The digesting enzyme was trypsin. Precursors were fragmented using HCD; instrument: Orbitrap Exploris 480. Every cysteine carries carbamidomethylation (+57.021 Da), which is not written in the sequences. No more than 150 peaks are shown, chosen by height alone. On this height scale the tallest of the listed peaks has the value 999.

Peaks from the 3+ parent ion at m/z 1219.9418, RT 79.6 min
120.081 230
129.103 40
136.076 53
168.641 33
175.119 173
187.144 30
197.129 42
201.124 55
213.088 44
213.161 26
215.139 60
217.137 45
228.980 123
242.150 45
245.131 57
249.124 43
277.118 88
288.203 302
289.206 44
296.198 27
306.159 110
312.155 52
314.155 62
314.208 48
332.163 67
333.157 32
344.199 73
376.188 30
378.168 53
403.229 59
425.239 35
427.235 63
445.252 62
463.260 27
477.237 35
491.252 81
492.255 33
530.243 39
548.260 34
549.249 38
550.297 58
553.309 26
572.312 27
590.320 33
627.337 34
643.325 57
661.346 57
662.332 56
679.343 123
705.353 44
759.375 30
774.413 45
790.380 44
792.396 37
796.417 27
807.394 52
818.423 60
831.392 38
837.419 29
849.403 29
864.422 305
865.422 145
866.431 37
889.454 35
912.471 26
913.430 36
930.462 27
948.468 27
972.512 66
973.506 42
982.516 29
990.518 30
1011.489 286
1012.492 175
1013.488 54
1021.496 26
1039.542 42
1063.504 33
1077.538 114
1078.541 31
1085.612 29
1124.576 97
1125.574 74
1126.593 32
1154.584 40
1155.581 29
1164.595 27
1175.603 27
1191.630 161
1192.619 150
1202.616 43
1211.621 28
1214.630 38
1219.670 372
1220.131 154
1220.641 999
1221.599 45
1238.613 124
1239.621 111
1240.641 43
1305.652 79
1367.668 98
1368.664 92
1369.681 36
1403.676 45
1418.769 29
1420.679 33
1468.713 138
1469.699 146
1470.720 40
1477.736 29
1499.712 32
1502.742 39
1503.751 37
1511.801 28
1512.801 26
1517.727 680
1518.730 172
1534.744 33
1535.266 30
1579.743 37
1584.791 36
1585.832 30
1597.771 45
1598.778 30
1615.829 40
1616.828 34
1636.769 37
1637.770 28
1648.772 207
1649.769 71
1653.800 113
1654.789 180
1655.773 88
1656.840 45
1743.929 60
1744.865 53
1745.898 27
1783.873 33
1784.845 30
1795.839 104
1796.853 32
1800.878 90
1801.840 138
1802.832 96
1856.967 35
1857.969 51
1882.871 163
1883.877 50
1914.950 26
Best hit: LTFEVDGSVDKPDVIGAIFGQTENLFGQEFDLR via the M+1 peak (moderate); else LTFEVDGSVDKPDVIGAIFGQ[+0.9840]TENLFGQEFDLR (very low)
The extra dalton could be deamidation or an isotope peak.
Measured neutral mass: 3656.804 Da (M+1 peak)
Fragment matches (top candidate): Imm-F (120.081) | y1 (175.119) | a2 (187.144) | b2-18 (197.129) | b2 (215.139) | int. IGA (242.150) | y2 (288.203) | y2 iso1 (289.206) | int. PDV (312.155) | int. FGQ (333.157) | b3-18 (344.199) | int. FEV (376.188) | int. TFE (378.168) | y3 (403.229) | int. PDVI (425.239) | a4 (463.260) | int. TFEV (477.237) | b4 (491.252) | b4 iso1 (492.255) | y4 (550.297) | b5-18 (572.312) | b5 (590.320) | y5 (679.343) | b6 (705.353) | y6-17 (790.380) | y6 (807.394) | b8-18 (831.392) | b8 (849.403) | y7 (864.422) | y7 iso1 (865.422) | y7 iso2 (866.431) | b9-18 (930.462) | b9 (948.468) | y8 (1011.489) | y8 iso1 (1012.492) | y8 iso2 (1013.488) | y18^2+ (1021.496) | b10 (1063.504) | y9 (1124.576) | y9 iso1 (1125.574) | y10-17 (1221.599) | y10 (1238.613) | y10 iso1 (1239.621) | y11 (1367.668) | y11 iso1 (1368.664) | b13 (1403.676) | y12 (1468.713) | b14 (1502.742) | b14 iso1 (1503.751) | y13-17 (1579.743) | b15 (1615.829) | b15 iso1 (1616.828) | y14-17 (1636.769) | y14-17 iso1 (1637.770) | y14 (1653.800) | y15 (1800.878) | b18 (1856.967) | b18 iso1 (1857.969)